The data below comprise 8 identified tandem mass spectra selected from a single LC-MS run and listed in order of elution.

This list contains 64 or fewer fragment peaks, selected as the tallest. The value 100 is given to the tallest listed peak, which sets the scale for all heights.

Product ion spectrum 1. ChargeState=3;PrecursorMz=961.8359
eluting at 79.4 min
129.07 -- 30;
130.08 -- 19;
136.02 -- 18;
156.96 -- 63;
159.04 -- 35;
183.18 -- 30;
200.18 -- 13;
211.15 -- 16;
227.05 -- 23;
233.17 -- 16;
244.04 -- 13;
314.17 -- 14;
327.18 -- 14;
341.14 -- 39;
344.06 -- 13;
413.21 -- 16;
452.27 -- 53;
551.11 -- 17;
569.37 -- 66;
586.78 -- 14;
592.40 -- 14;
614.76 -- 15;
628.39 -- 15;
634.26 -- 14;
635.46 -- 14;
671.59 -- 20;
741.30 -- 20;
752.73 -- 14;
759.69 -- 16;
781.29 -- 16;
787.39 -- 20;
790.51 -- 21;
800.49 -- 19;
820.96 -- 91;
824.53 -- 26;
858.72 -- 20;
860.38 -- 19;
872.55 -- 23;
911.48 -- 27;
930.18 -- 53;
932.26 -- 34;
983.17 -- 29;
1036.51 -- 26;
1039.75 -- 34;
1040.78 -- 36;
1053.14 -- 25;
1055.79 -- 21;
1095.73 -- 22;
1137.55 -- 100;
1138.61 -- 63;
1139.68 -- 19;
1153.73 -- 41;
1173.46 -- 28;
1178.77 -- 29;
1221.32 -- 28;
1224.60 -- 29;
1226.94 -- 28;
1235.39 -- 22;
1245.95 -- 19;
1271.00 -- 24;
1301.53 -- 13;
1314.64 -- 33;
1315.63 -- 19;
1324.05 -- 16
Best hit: ASGQSFEVILKSPSDLSPESPVLSSPPK
Confidence: very high, 99%
Alternative assignments: none found
Precursor mass error: -1.9 ppm
Bond coverage: 12 of 27
Annotation:
- y1-H2O, 129.07
- b2, 159.04
- y2, 244.04
- b4-NH3, 327.18
- y3, 341.14
- b4, 344.06
- b5-H2O or y8++, 413.21
- y11++, 569.37
- y6, 628.39
- y8, 824.53
- y9, 911.48
- y19++, 983.17
- y20++, 1039.75
- y11, 1137.55
- y11 isotope, 1138.61
- y22++, 1153.73
- y12, 1224.60
- y24++, 1271.00

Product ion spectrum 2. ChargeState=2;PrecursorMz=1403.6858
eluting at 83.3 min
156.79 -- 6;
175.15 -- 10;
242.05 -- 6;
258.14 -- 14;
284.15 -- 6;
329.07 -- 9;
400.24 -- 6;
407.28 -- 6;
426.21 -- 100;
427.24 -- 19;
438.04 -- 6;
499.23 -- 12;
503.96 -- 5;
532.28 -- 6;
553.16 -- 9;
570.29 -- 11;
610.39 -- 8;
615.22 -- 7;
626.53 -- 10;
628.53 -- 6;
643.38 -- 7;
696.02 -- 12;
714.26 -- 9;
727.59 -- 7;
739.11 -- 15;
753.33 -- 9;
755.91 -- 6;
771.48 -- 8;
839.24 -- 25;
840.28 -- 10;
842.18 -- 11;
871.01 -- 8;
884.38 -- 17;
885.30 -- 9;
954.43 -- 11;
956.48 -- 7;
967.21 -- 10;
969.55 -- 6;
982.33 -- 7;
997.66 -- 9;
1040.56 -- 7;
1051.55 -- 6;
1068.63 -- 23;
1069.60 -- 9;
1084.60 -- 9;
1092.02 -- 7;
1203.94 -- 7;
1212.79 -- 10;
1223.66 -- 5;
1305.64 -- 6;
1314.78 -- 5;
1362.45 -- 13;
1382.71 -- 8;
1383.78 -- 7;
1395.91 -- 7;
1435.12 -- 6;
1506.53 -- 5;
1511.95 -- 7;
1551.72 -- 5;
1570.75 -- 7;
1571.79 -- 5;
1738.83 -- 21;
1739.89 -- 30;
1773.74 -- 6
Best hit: LQQEAGSGILAPAGMGLEEDGLQDPGPR
Confidence: very high, 99%
Alternative assignments: none found
Precursor mass error: -1.2 ppm
Bond coverage: 16 of 27
Annotation:
- y1, 175.15
- b2, 242.05
- y3, 329.07
- y4, 426.21
- y4 isotope, 427.24
- b4, 499.23
- b5-NH3, 553.16
- b5, 570.29
- b6-NH3, 610.39
- b7, 714.26
- b8-H2O, 753.33
- b8, 771.48
- y8, 839.24
- y8 isotope, 840.28
- b9, 884.38
- b9 isotope, 885.30
- y9, 954.43
- a10, 969.55
- b10, 997.66
- a11, 1040.56
- b11-NH3, 1051.55
- b11, 1068.63
- b11 isotope, 1069.60
- y11, 1212.79
- y13, 1382.71
- y13 isotope, 1383.78
- y15, 1570.75
- y15 isotope, 1571.79
- y17, 1738.83

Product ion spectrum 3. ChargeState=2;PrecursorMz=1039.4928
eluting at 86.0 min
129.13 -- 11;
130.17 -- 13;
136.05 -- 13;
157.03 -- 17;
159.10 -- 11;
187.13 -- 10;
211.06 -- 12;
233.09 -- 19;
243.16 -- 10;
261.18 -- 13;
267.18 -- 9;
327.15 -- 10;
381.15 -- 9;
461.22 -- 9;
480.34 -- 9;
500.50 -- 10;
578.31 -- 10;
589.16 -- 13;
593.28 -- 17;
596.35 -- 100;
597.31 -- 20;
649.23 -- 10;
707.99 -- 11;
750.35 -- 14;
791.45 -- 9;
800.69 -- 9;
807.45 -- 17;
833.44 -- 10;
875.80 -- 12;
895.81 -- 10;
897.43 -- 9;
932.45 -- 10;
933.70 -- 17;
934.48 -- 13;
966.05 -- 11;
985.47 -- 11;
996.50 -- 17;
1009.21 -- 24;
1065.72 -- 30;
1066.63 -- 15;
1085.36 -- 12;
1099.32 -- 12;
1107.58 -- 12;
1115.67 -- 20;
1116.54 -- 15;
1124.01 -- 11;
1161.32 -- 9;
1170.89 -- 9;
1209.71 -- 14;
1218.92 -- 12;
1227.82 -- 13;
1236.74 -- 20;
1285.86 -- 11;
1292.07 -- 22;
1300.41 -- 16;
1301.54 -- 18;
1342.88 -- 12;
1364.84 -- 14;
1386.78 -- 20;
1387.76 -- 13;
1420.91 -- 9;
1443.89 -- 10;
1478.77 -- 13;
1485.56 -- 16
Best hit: MYANLVTGECVWDPPAGVR
Confidence: high, 90%
Alternative assignments: none found
Precursor mass error: -2.4 ppm
Bond coverage: 5 of 18
Annotation:
- immonium Y, 136.05
- immonium W, 159.10
- a2, 267.18
- y6-H2O, 578.31
- b5, 593.28
- y6, 596.35
- y6 isotope, 597.31
- b8-NH3, 833.44
- y8, 897.43
- y9, 996.50
- y13, 1386.78
- y13 isotope, 1387.76
- y14, 1485.56

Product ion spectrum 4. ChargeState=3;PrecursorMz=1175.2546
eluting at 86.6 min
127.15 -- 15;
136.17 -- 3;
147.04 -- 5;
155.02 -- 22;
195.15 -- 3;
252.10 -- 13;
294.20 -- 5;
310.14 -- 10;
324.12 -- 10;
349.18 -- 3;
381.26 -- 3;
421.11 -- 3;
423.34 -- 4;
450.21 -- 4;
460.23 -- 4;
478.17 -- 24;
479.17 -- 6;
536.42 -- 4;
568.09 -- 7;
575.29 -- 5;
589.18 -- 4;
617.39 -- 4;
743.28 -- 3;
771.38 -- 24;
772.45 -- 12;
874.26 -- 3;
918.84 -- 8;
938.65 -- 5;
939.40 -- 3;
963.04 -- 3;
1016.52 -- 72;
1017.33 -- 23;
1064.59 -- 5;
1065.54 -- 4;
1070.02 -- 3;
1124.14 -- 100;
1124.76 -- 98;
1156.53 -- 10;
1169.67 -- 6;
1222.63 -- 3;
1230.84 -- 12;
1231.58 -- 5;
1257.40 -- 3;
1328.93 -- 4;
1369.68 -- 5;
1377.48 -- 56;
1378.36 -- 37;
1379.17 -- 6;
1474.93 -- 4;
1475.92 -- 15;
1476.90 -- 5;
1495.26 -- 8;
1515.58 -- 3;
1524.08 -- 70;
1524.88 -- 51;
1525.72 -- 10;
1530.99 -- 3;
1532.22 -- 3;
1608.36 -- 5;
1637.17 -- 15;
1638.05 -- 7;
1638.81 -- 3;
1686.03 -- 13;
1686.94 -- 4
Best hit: GPPPEPPVPPVPGVSEDEAGGPGSADRAEIELLYK
Confidence: high, 90%
Alternative assignments: none found
Precursor mass error: -2.8 ppm
Bond coverage: 13 of 34
Annotation:
- immonium Y, 136.17
- y1, 147.04
- b2, 155.02
- b3, 252.10
- y2, 310.14
- y5-H2O++, 324.12
- b4, 349.18
- y3, 423.34
- a5, 450.21
- b5-H2O, 460.23
- b5, 478.17
- b5 isotope, 479.17
- y4, 536.42
- b6, 575.29
- b8, 771.38
- b8 isotope, 772.45
- y18++, 938.65
- y30+++, 1016.52
- b11, 1064.59
- y33+++, 1124.14
- y34+++, 1156.53
- y24++, 1230.84
- y10-H2O, 1231.58
- y27++, 1377.48
- y30++, 1524.08
- y32++, 1637.17

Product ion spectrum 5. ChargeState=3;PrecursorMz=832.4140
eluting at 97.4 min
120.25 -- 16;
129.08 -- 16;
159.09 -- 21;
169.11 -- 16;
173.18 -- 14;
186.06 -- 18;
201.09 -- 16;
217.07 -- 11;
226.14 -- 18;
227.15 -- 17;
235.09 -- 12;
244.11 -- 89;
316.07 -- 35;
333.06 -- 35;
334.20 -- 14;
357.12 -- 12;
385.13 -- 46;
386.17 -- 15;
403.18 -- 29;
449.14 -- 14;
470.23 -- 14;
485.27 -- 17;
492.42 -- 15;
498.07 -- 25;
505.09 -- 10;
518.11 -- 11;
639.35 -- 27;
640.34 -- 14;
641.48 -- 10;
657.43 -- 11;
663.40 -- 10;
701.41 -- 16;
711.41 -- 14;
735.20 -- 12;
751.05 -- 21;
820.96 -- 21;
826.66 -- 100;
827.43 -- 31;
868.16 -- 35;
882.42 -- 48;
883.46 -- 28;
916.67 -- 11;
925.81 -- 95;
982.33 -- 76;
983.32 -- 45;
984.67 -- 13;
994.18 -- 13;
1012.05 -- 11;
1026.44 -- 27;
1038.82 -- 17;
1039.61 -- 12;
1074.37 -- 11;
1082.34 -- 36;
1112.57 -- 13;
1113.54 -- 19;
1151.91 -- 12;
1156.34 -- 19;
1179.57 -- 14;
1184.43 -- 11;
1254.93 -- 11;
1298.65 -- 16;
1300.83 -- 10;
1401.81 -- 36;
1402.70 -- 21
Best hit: QGFSLIDSFVCWETPKGDQLPK
Confidence: very high, 99%
Alternative assignments: none found
Precursor mass error: -0.0 ppm
Bond coverage: 17 of 21
Annotation:
- y1-H2O, 129.08
- immonium W, 159.09
- b2, 186.06
- y2-H2O, 226.14
- y2, 244.11
- b3-NH3, 316.07
- b3, 333.06
- y3, 357.12
- b4-NH3, 403.18
- y4, 485.27
- y9++, 492.42
- y6-H2O, 639.35
- y6-H2O isotope, 640.34
- y6, 657.43
- y12++, 701.41
- y13++, 751.05
- p-H2O+++, 826.66
- y15++, 868.16
- y8, 882.42
- y8 isotope, 883.46
- y16++, 925.81
- y17++, 982.33
- y18++, 1038.82
- y19++, 1082.34
- y10, 1112.57
- y21++, 1184.43
- y11, 1298.65

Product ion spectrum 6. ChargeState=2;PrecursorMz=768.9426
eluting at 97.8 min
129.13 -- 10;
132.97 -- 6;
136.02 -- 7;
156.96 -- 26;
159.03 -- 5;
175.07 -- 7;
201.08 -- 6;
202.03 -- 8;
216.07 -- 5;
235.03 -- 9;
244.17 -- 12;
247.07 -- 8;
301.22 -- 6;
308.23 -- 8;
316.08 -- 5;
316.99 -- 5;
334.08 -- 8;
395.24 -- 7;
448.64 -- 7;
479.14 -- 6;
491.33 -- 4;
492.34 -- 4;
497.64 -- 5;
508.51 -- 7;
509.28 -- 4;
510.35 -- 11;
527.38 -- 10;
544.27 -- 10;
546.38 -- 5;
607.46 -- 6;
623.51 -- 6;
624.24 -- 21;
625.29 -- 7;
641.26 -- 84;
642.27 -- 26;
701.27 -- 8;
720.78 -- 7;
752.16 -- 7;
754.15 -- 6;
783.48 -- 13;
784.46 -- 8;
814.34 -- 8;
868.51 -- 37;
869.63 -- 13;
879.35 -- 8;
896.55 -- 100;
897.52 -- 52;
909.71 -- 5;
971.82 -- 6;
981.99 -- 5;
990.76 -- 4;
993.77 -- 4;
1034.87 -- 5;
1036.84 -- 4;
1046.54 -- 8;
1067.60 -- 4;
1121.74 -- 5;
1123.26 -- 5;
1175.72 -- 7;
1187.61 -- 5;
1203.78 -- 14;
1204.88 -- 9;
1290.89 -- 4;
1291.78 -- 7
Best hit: MNGINRPLIKPQR
Confidence: high, 90%
Alternative assignments: none found
Precursor mass error: -0.8 ppm
Bond coverage: 5 of 12
Annotation:
- y1-H2O, 156.96
- y1, 175.07
- y4-H2O, 510.35
- y5-H2O, 623.51
- y5, 641.26
- y5 isotope, 642.27
- b7, 783.48
- b7 isotope, 784.46
- a8, 868.51
- b8-NH3, 879.35
- b8, 896.55
- b8 isotope, 897.52
- y8-NH3, 990.76
- y9, 1121.74
- y11, 1291.78

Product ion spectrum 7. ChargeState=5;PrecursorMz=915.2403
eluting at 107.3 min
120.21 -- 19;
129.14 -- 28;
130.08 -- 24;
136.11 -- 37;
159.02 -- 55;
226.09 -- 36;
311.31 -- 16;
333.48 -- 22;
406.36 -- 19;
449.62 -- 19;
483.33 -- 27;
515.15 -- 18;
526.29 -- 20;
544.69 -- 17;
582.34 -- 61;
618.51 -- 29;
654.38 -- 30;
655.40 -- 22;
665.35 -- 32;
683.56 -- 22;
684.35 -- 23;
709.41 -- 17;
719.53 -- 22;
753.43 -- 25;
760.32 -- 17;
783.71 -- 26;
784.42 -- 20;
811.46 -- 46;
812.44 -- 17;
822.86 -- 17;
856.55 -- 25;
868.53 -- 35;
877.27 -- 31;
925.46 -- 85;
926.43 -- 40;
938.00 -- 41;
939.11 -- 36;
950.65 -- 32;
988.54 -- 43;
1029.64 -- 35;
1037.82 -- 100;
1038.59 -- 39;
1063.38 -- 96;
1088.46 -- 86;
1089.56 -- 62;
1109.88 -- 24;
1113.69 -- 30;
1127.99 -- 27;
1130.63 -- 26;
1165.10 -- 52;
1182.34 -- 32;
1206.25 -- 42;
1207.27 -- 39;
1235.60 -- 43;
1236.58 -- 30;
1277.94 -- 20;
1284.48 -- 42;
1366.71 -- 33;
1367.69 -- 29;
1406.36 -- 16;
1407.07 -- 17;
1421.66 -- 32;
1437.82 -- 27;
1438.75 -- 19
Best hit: KLSPGVTQFAYSCVQEHVVWSTPQFWEAMFYGDVQTHIR
Confidence: very high, 99%
Alternative assignments: none found
Precursor mass error: -3.9 ppm
Bond coverage: 17 of 38
Annotation:
- immonium F, 120.21
- immonium Y, 136.11
- immonium W, 159.02
- b8++, 406.36
- b5, 483.33
- b10++, 515.15
- y4, 526.29
- y9++, 544.69
- b6, 582.34
- y10++, 618.51
- y5, 654.38
- b7-H2O, 665.35
- y12++, 719.53
- y6, 753.43
- b8, 811.46
- b8 isotope, 812.44
- y7, 868.53
- y8, 925.46
- y8 isotope, 926.43
- y15++, 950.65
- b10, 1029.64
- b19++, 1037.82
- y9, 1088.46
- y9 isotope, 1089.56
- y18++, 1113.69
- b20++, 1130.63
- b21-H2O++, 1165.10
- y10, 1235.60
- y10 isotope, 1236.58
- y11, 1366.71
- y11 isotope, 1367.69
- y12, 1437.82
- y12 isotope, 1438.75

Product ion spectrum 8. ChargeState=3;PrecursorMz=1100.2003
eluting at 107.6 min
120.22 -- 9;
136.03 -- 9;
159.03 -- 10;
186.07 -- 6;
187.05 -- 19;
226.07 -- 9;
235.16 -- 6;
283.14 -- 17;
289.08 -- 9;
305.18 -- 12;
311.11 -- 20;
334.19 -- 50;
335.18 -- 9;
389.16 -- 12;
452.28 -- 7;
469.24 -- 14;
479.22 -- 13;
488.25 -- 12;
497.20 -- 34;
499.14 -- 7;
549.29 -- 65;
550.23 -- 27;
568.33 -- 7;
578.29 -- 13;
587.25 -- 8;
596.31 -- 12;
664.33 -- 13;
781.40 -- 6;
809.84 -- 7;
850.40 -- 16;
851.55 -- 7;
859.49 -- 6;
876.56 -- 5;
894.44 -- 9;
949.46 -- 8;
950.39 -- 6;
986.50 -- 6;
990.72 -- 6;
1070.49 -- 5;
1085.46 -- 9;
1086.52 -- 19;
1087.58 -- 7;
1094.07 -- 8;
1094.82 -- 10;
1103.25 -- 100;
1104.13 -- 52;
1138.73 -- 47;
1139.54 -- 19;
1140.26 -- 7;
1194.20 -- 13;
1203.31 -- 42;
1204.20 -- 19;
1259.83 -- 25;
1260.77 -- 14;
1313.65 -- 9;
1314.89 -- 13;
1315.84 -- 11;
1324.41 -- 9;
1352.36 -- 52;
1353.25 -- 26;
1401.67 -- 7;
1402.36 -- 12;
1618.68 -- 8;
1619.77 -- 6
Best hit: SVFYVGQLEAPQYVVSCDGAVHVWDPFTGK
Confidence: very high, 99%
Alternative assignments: none found
Precursor mass error: -0.4 ppm
Bond coverage: 19 of 29
Annotation:
- immonium F, 120.22
- immonium Y, 136.03
- immonium W, 159.03
- y2-H2O, 186.07
- b2, 187.05
- y3, 305.18
- b3, 334.19
- y4, 452.28
- a4, 469.24
- b4-H2O, 479.22
- b4, 497.20
- y5, 549.29
- y5 isotope, 550.23
- a5, 568.33
- b5-H2O, 578.29
- b5, 596.31
- y6, 664.33
- b7, 781.40
- y15++, 809.84
- y7, 850.40
- y7 isotope, 851.55
- y16++, 859.49
- b8, 894.44
- y8, 949.46
- y8 isotope, 950.39
- y18++, 990.72
- y9, 1086.52
- y9 isotope, 1087.58
- y20++, 1103.25
- y21++, 1138.73
- y22-H2O++, 1194.20
- y22++, 1203.31
- y23++, 1259.83
- y12, 1313.65
- y25++, 1352.36
- y26++, 1401.67
- y15, 1618.68
- y15 isotope, 1619.77

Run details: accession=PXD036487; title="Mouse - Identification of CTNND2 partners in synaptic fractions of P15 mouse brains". The sample is from Mus musculus. Recorded for this sample: strain: Swiss; material: brain synaptic membrane fraction; time: postnatal day 15. Enzyme: trypsin. Measured on Orbitrap Fusion (HCD). Fragment tolerance: 0.5 m/z.